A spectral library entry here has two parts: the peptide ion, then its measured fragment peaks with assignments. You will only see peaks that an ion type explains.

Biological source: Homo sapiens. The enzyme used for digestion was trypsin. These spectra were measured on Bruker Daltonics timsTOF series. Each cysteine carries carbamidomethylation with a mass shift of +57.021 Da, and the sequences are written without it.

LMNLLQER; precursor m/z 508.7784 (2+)
BEGIN PEAKS
Peak: 304.159 / 3 <y2>
Peak: 359.173 / 9 <b3>
Peak: 415.192 / 3 <y3-NH3>
Peak: 432.217 / 20 <y3>
Peak: 528.277 / 6 <y4-NH3>
Peak: 545.303 / 35 <y4>
Peak: 658.384 / 43 <y5>
Peak: 755.402 / 10 <y6-NH3>
Peak: 772.425 / 100 <y6>
Peak: 886.442 / 5 <y7-NH3>
Peak: 903.467 / 28 <y7>
END PEAKS
Confidence: 99%

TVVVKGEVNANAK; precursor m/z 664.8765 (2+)
BEGIN PEAKS
Peak: 201.125 / 7 <b2>
Peak: 282.180 / 6 <b3-H2O>
Peak: 300.190 / 33 <b3>
Peak: 371.262 / 13 <a4>
Peak: 381.244 / 7 <b4-H2O>
Peak: 399.262 / 18 <b4>
Peak: 403.228 / 10 <y4>
Peak: 465.753 / 37 <y9²⁺>
Peak: 506.778 / 5 <y10-NH3²⁺>
Peak: 515.283 / 32 <y10²⁺>
Peak: 517.265 / 19 <y5>
Peak: 527.359 / 7 <b5>
Peak: 555.821 / 13 <y11-H2O²⁺>
Peak: 564.817 / 34 <y11²⁺>
Peak: 566.362 / 6 <b6-H2O>
Peak: 616.335 / 31 <y6>
Peak: 655.870 / 29 <prec-H2O²⁺>
Peak: 745.388 / 27 <y7>
Peak: 802.403 / 98 <y8>
Peak: 930.497 / 100 <y9>
Peak: 1029.565 / 17 <y10>
Peak: 1094.585 / 8 <b11-NH3>
Peak: 1165.625 / 8 <b12-NH3>
END PEAKS
Confidence: 99%

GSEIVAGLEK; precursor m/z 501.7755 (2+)
BEGIN PEAKS
Peak: 256.092 / 5 <b3-H2O>
Peak: 274.098 / 6 <b3>
Peak: 276.154 / 3 <y2>
Peak: 308.684 / 2 <y6²⁺>
Peak: 341.219 / 3 <int IVAG>
Peak: 371.190 / 8 <int AGLE>
Peak: 387.187 / 10 <b4>
Peak: 389.238 / 2 <y3>
Peak: 428.242 / 1 <y4-H2O>
Peak: 446.259 / 18 <y4>
Peak: 468.245 / 1 <b5-H2O>
Peak: 486.250 / 2 <b5>
Peak: 492.766 / 9 <prec-H2O²⁺>
Peak: 499.288 / 3 <y5-H2O>
Peak: 517.295 / 66 <y5>
Peak: 539.273 / 2 <b6-H2O>
Peak: 598.349 / 4 <y6-H2O>
Peak: 614.311 / 2 <b7>
Peak: 616.362 / 100 <y6>
Peak: 711.430 / 2 <y7-H2O>
Peak: 729.445 / 58 <y7>
Peak: 840.477 / 5 <y8-H2O>
Peak: 858.487 / 18 <y8>
END PEAKS
Confidence: 99%

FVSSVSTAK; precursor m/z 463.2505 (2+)
BEGIN PEAKS
Peak: 247.144 / 3 <b2>
Peak: 406.227 / 9 <y4>
Peak: 454.245 / 4 <prec-H2O²⁺>
Peak: 505.298 / 7 <y5>
Peak: 592.330 / 8 <y6>
Peak: 661.341 / 6 <y7-H2O>
Peak: 679.359 / 100 <y7>
Peak: 778.427 / 20 <y8>
END PEAKS
Confidence: 99%